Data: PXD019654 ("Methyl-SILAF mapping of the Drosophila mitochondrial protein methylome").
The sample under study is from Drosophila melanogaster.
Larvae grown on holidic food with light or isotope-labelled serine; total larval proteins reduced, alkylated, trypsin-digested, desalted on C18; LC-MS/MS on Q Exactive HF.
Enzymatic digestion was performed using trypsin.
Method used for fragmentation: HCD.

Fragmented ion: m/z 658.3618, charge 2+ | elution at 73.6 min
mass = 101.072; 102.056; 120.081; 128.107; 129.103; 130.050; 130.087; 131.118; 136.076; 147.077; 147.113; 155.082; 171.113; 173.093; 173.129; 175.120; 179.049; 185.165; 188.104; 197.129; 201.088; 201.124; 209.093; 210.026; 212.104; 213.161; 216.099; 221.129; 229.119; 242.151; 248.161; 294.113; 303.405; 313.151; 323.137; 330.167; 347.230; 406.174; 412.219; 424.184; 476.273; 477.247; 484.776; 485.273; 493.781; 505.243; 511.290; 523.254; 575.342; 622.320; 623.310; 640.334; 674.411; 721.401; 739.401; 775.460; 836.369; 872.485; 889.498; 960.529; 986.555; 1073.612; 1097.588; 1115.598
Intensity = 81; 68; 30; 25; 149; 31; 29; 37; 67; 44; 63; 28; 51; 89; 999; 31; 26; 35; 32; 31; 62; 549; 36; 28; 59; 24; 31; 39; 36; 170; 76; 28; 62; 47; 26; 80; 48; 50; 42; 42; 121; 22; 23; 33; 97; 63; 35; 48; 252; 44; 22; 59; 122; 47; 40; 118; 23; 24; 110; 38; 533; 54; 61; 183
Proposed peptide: TVEPNTVVEVTK, 0.99
Mods: none; Elemental formula: C57H98N14O21; Bond coverage: 10 of 11; Species: Drosophila melanogaster; Neutral mass: 1314.709 Da; Stretches of unproven order: T1-V2
Matched peaks: 102.056 = imm(E), 129.103 = y1-H2O, 130.087 = y1-NH3, 147.113 = y1, 173.129 = a2, 188.104 = internal NT-CO, 201.124 = b2, 212.104 = internal PN, 216.099 = internal NT, 229.119 = internal VE, 248.161 = y2, 313.151 = internal PNT, 330.167 = b3, 347.230 = y3, 412.219 = internal PNTV, 476.273 = y4, 484.776 = y9-H2O^2+, 485.273 = y9-NH3^2+, 493.781 = y9^2+, 511.290 = internal PNTVV, 523.254 = b5-H2O, 575.342 = y5, 640.334 = internal PNTVVE, 674.411 = y6, 775.460 = y7, 889.498 = y8, 986.555 = y9, 1097.588 = y10-H2O, 1115.598 = y10